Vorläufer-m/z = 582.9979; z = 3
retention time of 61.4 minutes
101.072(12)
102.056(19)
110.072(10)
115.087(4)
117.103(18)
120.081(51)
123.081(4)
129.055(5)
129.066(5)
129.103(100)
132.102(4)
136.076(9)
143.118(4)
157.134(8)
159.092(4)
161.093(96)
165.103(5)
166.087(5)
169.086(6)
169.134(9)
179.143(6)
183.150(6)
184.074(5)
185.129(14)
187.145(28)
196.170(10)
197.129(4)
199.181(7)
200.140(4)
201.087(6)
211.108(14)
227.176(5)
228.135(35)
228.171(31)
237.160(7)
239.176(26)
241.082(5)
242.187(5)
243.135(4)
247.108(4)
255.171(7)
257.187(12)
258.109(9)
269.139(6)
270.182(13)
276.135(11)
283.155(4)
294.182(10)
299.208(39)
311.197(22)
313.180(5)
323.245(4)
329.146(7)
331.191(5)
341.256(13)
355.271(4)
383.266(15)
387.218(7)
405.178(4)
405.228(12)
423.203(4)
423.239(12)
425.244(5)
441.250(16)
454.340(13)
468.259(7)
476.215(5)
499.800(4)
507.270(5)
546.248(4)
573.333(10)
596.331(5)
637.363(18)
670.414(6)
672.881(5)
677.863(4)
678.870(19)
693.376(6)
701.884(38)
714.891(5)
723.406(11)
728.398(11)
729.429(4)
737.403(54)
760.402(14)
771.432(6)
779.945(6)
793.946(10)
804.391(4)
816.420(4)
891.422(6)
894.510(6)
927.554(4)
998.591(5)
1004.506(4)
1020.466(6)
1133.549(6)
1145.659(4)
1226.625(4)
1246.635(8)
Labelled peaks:
161.093	y2
760.402	y14++
507.270	y14+++
228.171	b2
341.256	b3
454.340	b4
670.414	b6
927.554	b8
998.591	b9
499.800	b9++
1145.659	b10
573.333	b10++
637.363	b11++
701.884	b12++
737.403	b13++
793.946	b14++
323.245	b3-H2O
693.376	b12-NH3++
728.398	b13-H2O++
329.146	int. QEA
355.271	int. KLI
405.178	int. FQE
476.215	int. EAFQ
101.072	immonium Q
102.056	immonium E
120.081	immonium F
First choice: VKLIESKEAFQEALAA - 0.99
Mass error: +8.9 ppm
Bond coverage: 11 of 15
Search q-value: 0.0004
From protein: Thioredoxin (Txn, P10639)
Position in protein: 2-17
Taxon: Mus musculus
Precursor neutral mass: 1745.972 Da

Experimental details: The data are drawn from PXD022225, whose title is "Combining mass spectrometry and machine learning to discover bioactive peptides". The analysed material came from Mus musculus. Experimental condition: material: brain; strain: C57BL/KS; genotype: Lepr db/+; health: lean control; time: age 15 weeks. There was no protease digestion in this experiment. Peptides were fragmented with HCD.